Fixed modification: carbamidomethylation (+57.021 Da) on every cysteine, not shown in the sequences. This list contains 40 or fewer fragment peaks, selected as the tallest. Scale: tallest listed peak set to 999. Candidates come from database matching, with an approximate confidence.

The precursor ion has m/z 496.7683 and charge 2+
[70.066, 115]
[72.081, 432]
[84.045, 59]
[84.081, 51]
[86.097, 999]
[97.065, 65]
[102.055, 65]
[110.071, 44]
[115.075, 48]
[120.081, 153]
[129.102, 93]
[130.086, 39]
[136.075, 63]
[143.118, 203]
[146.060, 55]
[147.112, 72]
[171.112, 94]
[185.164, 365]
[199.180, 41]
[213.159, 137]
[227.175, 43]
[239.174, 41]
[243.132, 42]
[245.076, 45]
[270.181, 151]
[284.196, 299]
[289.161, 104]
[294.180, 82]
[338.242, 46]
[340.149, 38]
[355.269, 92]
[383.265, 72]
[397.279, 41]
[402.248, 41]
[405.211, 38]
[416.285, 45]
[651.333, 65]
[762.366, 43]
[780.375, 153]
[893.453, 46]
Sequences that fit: {"VLELDQ[Deamidated]FK": "95%"}
Modifications: deamidation on Q6
Calculated mass: 991.5226 Da
Precursor mass error: -0.6 ppm
Share of listed intensity explained: 63%
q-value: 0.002
From protein: X-ray repair cross-complementing protein 6 (Xrcc6, P23475)
Location: 114-121
Protein's organism: Mus musculus
Labelled peaks: 147.11 y1 | 294.18 y2 | 651.33 y5 | 780.38 y6 | 893.45 y7 | 213.16 b2 | 129.10 y1-18 | 130.09 y1-17 | 405.21 y3-18 | 762.37 y6-18 | 185.16 a2 | 243.13 internal LE | 245.08 internal DQ[Deamidated] | 72.08 Imm-V | 84.05 Imm-E-18 | 84.08 Imm-K-17 | 86.10 Imm-L/I | 102.06 Imm-E | 120.08 Imm-F

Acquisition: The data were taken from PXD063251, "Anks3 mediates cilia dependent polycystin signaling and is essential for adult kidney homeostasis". organism=Mus musculus. Recorded for this sample: strain: Pkd1 flox/flox; Pax8rtTA; TetOCre; material: primary kidney cell culture; extract: anti-Anks3 immunoprecipitate, 75 kDa gel band. Digestion: trypsin. Mass spectrometer: Q Exactive Plus.